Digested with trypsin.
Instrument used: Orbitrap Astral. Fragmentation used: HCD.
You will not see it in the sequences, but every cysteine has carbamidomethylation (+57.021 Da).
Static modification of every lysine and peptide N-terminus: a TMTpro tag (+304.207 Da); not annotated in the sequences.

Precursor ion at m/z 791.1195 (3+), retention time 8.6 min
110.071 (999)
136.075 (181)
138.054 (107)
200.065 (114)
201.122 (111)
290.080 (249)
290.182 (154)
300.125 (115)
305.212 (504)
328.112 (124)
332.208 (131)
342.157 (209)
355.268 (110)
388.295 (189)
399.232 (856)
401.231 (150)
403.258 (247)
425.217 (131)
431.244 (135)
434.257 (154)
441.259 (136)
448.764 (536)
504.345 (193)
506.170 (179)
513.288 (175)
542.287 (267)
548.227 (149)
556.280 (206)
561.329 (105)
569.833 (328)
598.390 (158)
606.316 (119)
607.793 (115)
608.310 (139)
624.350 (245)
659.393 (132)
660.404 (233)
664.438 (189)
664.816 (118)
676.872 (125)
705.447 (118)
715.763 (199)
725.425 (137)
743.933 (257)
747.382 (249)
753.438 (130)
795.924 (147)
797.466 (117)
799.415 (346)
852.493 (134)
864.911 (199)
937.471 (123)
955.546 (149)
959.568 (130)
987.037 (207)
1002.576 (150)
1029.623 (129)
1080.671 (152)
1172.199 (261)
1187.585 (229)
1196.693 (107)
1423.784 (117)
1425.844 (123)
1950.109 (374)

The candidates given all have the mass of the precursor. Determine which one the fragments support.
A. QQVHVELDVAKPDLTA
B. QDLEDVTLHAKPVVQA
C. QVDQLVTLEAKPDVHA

A; QQVHVELDVAKPDLTA.

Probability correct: 0.98
Matched peaks: immonium H (110.07); whole tag (305.21); b4++ (399.23); b5++ (448.76); b6++ (513.29); b2 (561.33); b7++ (569.83); b3 (660.40); b9++ (676.87); b4 (797.47); y7-NH3 (1002.58); b10 (1423.78)